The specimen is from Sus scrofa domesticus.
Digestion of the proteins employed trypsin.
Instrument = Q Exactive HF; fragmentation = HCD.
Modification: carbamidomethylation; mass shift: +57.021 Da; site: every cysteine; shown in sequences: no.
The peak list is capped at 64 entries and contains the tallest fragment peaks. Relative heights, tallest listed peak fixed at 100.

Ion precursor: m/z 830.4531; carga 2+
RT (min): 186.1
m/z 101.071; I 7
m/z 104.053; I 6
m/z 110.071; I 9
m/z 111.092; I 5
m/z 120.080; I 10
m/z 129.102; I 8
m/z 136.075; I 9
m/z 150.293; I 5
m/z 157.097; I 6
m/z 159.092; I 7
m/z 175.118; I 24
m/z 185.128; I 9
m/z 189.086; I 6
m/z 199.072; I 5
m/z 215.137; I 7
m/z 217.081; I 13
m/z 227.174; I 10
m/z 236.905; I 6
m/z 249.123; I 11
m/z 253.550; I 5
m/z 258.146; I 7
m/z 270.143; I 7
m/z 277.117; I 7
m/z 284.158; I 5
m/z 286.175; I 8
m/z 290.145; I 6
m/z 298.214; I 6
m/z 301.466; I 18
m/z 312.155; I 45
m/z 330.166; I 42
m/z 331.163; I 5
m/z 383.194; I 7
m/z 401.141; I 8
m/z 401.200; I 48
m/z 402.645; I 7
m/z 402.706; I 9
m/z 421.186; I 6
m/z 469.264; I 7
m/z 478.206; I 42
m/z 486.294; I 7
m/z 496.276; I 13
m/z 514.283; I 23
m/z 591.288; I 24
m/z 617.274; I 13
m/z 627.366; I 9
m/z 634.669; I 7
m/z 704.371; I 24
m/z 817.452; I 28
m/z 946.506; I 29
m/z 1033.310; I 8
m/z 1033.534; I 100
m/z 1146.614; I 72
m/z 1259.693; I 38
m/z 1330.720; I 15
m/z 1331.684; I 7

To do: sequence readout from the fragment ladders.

The precursor sits at m/z 830.4531 with charge 2+, so the neutral mass is 1658.892 Da.

With water plus a proton (19.018) as the starting point, the y ladder from the C-terminus reads:
y1 175.118: +156.100 = R
y2 290.145: +115.027 = D
y3 421.186: +131.041 = M
y4 478.206: +57.020 = G
y5 591.288: +113.082 = L/I
y6 704.371: +113.083 = L/I
y7 817.452: +113.081 = L/I
y8 946.506: +129.054 = E
y9 1033.534: +87.028 = S
y10 1146.614: +113.080 = L/I
y11 1259.693: +113.079 = L/I
y12 1330.720: +71.027 = A
How far from the last y ion to MH+? 329.18 = a stretch of undetermined residues

b series read N-terminus first; origin at a proton (1.007):
b2 217.081: +216.074 = a gap consistent with D + T, or E + S
b3 330.166: +113.085 = L/I
b4 401.200: +71.034 = A
b5 514.283: +113.083 = L/I
b6 627.366: +113.083 = L/I

From these steps alone: [216.074 Da]LALLSELLLGMDR. Leu and Ile weigh the same, so both are written L.

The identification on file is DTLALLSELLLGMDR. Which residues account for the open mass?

Gap 216.074 -> DT (216.075)
The peptide's calculated mass is 1658.891 Da.

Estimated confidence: very strong
Annotated peaks: y1 175.118, y2 290.145, y3 421.186, y4 478.206, y5 591.288, y6 704.371, y7 817.452, y8 946.506, y9 1033.534, y10 1146.614, y11 1259.693, y12 1330.720, b2 217.081, b3 330.166, b4 401.200, b5 514.283, b6 627.366, b2-18 199.072, b3-18 312.155, b4-18 383.194, b5-18 496.276, a2 189.086, int. LA 185.128, int. TL 215.137, int. LL 227.174, int. TLA 286.175, int. LAL 298.214, immonium M 104.053